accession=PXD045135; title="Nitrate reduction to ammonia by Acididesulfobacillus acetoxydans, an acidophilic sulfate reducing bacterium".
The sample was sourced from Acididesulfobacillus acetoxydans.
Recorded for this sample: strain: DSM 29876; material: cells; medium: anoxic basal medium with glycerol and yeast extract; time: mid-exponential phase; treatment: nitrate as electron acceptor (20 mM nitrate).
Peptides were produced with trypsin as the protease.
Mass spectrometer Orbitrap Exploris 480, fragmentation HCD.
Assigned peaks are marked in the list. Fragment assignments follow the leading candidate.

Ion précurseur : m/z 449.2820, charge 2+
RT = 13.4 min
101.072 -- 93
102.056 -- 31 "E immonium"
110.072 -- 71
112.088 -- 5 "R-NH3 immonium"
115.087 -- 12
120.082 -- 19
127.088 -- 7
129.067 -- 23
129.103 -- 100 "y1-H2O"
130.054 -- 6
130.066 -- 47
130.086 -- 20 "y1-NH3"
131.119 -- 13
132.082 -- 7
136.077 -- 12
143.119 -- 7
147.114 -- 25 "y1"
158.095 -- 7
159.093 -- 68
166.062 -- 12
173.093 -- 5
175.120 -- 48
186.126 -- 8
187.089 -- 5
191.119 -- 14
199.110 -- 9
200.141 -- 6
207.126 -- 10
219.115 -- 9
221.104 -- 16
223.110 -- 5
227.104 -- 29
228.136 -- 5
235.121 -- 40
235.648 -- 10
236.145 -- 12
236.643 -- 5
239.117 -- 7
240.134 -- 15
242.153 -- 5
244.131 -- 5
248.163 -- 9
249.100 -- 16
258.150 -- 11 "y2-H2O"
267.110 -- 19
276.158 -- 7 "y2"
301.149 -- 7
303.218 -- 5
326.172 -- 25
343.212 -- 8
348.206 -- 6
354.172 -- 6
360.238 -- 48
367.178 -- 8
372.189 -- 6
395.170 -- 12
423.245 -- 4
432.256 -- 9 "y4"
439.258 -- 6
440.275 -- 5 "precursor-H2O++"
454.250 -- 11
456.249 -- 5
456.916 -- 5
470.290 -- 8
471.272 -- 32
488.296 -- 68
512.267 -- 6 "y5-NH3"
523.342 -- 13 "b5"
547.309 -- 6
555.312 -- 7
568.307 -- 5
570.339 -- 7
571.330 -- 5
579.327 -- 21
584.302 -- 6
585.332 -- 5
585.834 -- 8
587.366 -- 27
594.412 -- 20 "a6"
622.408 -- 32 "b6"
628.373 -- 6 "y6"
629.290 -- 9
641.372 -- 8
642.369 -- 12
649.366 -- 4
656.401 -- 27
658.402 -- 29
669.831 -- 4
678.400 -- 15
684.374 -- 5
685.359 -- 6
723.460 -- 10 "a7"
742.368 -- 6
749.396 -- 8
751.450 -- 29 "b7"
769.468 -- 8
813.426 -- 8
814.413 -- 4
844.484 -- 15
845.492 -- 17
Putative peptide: LRVPGVEK
Match confidence: 45%